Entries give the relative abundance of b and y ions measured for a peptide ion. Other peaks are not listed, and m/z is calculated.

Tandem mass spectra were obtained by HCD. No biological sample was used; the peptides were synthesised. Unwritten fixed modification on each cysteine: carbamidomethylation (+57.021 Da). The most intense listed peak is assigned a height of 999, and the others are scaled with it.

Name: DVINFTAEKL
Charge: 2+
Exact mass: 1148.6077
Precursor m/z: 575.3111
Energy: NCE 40
Peak m/z          RelativeIntensity assignment
-----------------------------------------------------
215.103           999               b2
260.197           879               y2
561.324           360               y5
822.436           360               y7
460.277           320               y4
389.239           240               y3
708.393           240               y6
935.520           160               y8
328.187           120               b3
132.102           80                y1

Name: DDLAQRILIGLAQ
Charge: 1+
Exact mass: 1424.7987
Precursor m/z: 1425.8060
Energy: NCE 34
Peak m/z          RelativeIntensity assignment
-----------------------------------------------------
1195.752          999               y11
1310.779          500               y12
699.342           150               b6
415.182           120               b4
1279.737          120               b12
344.145           100               b3
543.241           60                b5
1082.668          60                y10
1208.700          60                b11
883.572           50                y8
925.510           50                b8
812.426           40                b7
614.387           30                y6
1011.631          30                y9
1038.594          30                b9
1095.616          30                b10
218.114           20                y2
331.198           20                y3
501.303           20                y5

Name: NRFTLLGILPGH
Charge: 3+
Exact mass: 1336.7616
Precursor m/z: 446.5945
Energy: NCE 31
Peak m/z          RelativeIntensity assignment
-----------------------------------------------------
310.151           999               y3
632.352           589               b5
156.077           410               y1
423.235           310               y4
802.457           250               b7
519.267           210               b4
593.341           190               y6
213.098           130               y2
745.436           80                b6
915.541           50                b8
212.121           30                y4 2+
271.151           30                b2
418.220           20                b3
536.319           20                y5
706.425           20                y7
260.137           10                b4 2+
401.732           10                b7 2+